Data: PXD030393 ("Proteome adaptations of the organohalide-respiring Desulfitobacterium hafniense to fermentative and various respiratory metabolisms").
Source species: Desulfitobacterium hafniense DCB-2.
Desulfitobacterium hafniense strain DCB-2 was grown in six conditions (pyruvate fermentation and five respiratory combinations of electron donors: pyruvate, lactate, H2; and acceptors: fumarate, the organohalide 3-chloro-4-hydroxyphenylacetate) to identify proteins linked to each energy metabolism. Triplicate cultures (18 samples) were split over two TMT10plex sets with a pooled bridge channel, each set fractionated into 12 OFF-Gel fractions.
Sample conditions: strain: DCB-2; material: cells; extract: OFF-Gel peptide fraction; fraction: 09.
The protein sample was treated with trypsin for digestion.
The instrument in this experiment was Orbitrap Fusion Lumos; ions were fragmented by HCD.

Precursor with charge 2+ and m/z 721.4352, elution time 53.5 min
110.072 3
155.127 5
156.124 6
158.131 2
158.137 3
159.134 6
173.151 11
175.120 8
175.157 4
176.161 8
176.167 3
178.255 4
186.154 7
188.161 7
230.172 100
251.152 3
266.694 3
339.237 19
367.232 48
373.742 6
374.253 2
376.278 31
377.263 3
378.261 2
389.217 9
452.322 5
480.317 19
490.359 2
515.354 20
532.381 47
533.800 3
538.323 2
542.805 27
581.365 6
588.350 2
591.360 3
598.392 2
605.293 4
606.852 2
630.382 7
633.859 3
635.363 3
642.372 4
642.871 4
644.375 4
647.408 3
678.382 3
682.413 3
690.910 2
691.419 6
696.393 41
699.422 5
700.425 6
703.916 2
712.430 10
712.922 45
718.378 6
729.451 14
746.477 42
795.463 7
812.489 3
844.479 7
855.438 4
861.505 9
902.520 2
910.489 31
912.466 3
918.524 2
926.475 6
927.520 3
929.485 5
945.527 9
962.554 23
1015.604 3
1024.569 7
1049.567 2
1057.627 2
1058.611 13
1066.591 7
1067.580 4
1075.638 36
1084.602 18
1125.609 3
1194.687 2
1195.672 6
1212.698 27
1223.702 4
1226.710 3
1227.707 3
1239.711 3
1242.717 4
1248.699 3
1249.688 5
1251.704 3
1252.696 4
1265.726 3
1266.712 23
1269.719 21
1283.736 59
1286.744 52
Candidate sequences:
#1 [TMT6plex]-HLTDVDRK[TMT6plex]: near certain
Elemental formula: C57[13C]8H110N16[15N]2O18; Theoretical neutral mass: 1440.8455 Da; Bond coverage: 7 of 7; Neutral mass: 1440.856 Da; Order taken from the database: none
Peak labels: 230.172 -> intact tag, 367.232 -> b1, 532.381 -> y2, 712.922 -> prec-NH3(2+), 746.477 -> y4, 696.393 -> b4, 1075.638 -> y7, 910.489 -> b6, 376.278 -> y1, 962.554 -> y6, 515.354 -> y2-NH3, 339.237 -> a1, 480.317 -> b2, 729.451 -> y4-NH3, 1058.611 -> y7-NH3, 712.430 -> prec-H2O(2+), 945.527 -> y6-NH3, 861.505 -> y5, 1066.591 -> b7, 630.382 -> y3-NH3, 795.463 -> b5, 844.479 -> y5-NH3, 581.365 -> b3, 373.742 -> y4(2+), 452.322 -> a2, 533.800 -> b7(2+), 647.408 -> y3, 110.072 -> imm(H), 678.382 -> b4-H2O, 1049.567 -> b7-NH3, 538.323 -> y7(2+), 1057.627 -> y7-H2O